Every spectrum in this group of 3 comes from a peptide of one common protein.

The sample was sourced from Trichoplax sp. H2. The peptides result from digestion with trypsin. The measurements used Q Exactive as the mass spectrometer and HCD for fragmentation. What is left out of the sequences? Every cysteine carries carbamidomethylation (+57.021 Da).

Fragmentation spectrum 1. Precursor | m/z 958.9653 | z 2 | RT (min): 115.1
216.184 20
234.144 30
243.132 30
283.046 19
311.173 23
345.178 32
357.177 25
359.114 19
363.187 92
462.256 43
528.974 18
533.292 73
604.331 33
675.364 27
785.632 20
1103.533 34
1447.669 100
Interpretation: IEAGVTNEDANQAAAVESK
Conf.: 0.99
Peak labels: 234.144 is y2 | 243.132 is b2 | 345.178 is y3-H2O | 357.177 is internal-EAGV | 363.187 is y3 | 462.256 is y4 | 533.292 is y5 | 604.331 is y6 | 675.364 is y7 | 1103.533 is y11 | 1447.669 is y14

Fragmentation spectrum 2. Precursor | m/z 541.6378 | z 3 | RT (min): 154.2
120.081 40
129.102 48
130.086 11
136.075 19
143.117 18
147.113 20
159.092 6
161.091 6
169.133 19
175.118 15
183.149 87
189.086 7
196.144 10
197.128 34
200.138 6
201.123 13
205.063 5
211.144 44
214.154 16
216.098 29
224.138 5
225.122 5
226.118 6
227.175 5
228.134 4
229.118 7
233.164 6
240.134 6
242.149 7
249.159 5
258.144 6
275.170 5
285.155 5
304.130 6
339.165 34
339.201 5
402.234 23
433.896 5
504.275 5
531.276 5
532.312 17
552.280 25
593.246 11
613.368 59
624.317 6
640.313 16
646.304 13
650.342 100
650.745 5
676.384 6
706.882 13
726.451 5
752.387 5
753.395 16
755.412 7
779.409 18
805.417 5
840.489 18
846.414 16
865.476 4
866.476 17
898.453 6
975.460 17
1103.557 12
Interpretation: IPIPVKESIDEPSAK
Conf.: 0.99
Peak labels: 129.102 is y1-H2O | 130.086 is y1-NH3 | 147.113 is y1 | 183.149 is a2 | 200.138 is y2-H2O | 201.123 is y2-NH3 | 211.144 is b2 | 402.234 is y4 | 433.896 is y12 3+ | 531.276 is y5 | 552.280 is y10 2+ | 646.304 is y6 | 650.342 is y12 2+ | 706.882 is y13 2+ | 755.412 is y14 2+ | 846.414 is y8 | 975.460 is y9 | 1103.557 is y10

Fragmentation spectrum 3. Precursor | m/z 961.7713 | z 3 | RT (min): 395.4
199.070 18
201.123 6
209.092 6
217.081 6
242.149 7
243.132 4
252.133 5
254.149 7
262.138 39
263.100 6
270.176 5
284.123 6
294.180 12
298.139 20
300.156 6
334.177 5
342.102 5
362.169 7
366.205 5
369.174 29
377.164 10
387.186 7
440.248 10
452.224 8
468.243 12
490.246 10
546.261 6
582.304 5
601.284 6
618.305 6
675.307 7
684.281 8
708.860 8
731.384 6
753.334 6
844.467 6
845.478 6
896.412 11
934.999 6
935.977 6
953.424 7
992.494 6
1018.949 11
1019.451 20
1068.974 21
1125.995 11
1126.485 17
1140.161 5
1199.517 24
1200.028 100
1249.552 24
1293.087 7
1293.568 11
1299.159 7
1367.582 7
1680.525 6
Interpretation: GIESVFDVMDMEDGERNDLLQLDDK
Conf.: 0.99
Peak labels: 262.138 is y2 | 300.156 is b3 | 334.177 is internal-SVF | 362.169 is internal-VFD | 366.205 is y6 2+ | 369.174 is b4-H2O | 377.164 is y3 | 387.186 is b4 | 468.243 is b5-H2O | 490.246 is y4 | 601.284 is y5-NH3 | 618.305 is y5 | 731.384 is y6 | 844.467 is y7 | 845.478 is y7 isotope | 953.424 is y16 2+ | 1018.949 is y17 2+ | 1019.451 is y17 2+ isotope | 1125.995 is y19 2+ | 1199.517 is y20 2+

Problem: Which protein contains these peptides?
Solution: U5 small nuclear ribonucleoprotein 200 kDa helicase (TRIADDRAFT_51100, B3SBW2, Trichoplax adhaerens).